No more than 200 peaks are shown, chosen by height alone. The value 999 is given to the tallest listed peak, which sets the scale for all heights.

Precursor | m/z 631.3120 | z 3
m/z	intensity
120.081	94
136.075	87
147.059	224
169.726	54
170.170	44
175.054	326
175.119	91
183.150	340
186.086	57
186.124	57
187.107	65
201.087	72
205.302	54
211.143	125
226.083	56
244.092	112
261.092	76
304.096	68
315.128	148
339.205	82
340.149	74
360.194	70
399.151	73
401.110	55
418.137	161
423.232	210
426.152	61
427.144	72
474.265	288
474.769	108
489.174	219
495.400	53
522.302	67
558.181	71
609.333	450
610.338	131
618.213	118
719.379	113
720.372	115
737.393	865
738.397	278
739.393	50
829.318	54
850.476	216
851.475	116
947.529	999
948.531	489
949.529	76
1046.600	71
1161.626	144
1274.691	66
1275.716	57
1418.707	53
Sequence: [Carbamyl]-MENAELDVPIQSVFTR
Match probability: 90%
Precursor mass error: -0.2 ppm
Matched intensity: 88%
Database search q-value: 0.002
From protein: Thrombospondin-1 (THBS1, P07996)
Taxon: Homo sapiens
Precursor neutral mass: 1890.914 Da
Order taken from the database: F14-T15
Peak annotations: 175.12 y1 +R, 423.23 y3 +FT, 522.30 y4 +V, 609.33 y5 +S, 737.39 y6 +Q, 850.48 y7 +I, 947.53 y8 +P, 474.27 y8++, 1046.60 y9 +V, 1161.63 y10 +D, 1274.69 y11 +L, 175.05 b1 +[Carbamyl]-M, 304.10 b2 +E, 418.14 b3 +N, 489.17 b4 +A, 618.21 b5 +E, 719.38 y6-H2O, 720.37 y6-NH3, 360.19 y6-H2O++, 401.11 b3-NH3, 829.32 b7-NH3, 147.06 a1, 183.15 int PI-CO, 186.09 int NA, 187.11 int SV, 201.09 int AE, 211.14 int PI, 226.08 int EN-H2O, 244.09 int EN, 315.13 int ENA, 120.08 F immonium, 474.77 y8++ iso1, 610.34 y5 iso1, 738.40 y6 iso1, 739.39 y6 iso2, 851.48 y7 iso1, 948.53 y8 iso1, 949.53 y8 iso2

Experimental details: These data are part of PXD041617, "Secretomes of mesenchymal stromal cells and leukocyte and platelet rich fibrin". The sample under study is from Homo sapiens. Sample details: material: L-PRF conditioned medium; extract: conditioned medium, 3 kDa ultrafiltration. Protease used: trypsin. Instrument: LTQ Orbitrap Elite; fragmentation: HCD.